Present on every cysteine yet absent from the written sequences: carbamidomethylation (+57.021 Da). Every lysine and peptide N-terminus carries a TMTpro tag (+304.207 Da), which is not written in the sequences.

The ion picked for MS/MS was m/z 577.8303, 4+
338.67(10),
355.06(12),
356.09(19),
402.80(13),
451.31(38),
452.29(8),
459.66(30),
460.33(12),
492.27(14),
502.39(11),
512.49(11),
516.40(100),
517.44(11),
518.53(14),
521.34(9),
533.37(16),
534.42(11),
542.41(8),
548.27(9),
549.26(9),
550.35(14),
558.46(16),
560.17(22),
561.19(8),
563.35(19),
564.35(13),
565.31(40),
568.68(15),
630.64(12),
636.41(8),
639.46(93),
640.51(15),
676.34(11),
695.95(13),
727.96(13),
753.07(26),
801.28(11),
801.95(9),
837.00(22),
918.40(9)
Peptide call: EELQNLIQSLEAANK (near certain, 99%)
Mods: only the fixed ones; Molecular formula: C88[13C]14H172N22[15N]4O33; Monoisotopic mass: 2307.2931 Da; Precursor mass error: -0.4 ppm; Intensity explained: 55%; Protein: COMM domain-containing protein 8 (COMMD8, Q9NX08); Organism: Homo sapiens; Order not shown by the fragments: E1-E2, I7-A12
Peak assignments:
338.67(10) n/a,
355.06(12) n/a,
356.09(19) n/a,
402.80(13) n/a,
451.31(38) y1,
452.29(8) y1 M+1,
459.66(30) b5++,
460.33(12) n/a,
492.27(14) n/a,
502.39(11) n/a,
512.49(11) n/a,
516.40(100) b6++,
517.44(11) n/a,
518.53(14) n/a,
521.34(9) n/a,
533.37(16) n/a,
534.42(11) n/a,
542.41(8) n/a,
548.27(9) n/a,
549.26(9) n/a,
550.35(14) n/a,
558.46(16) n/a,
560.17(22) n/a,
561.19(8) n/a,
563.35(19) b2,
564.35(13) n/a,
565.31(40) y2,
568.68(15) n/a,
630.64(12) n/a,
636.41(8) y3,
639.46(93) y9++,
640.51(15) n/a,
676.34(11) b3,
695.95(13) y10++,
727.96(13) n/a,
753.07(26) y11++,
801.28(11) n/a,
801.95(9) n/a,
837.00(22) b12++,
918.40(9) b5

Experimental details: The analysed material came from Homo sapiens. Recorded for this sample: material: retina (macular punch inferior to fovea); mixed in multiplex: post-mortem interval 12 h and 18 h, 7 donors; fraction: high pH fraction 31% acetonitrile. The peptides result from digestion with trypsin. Run on Orbitrap Eclipse, fragmented with CID. Low-resolution MS/MS; allow 0.5 m/z on fragment masses.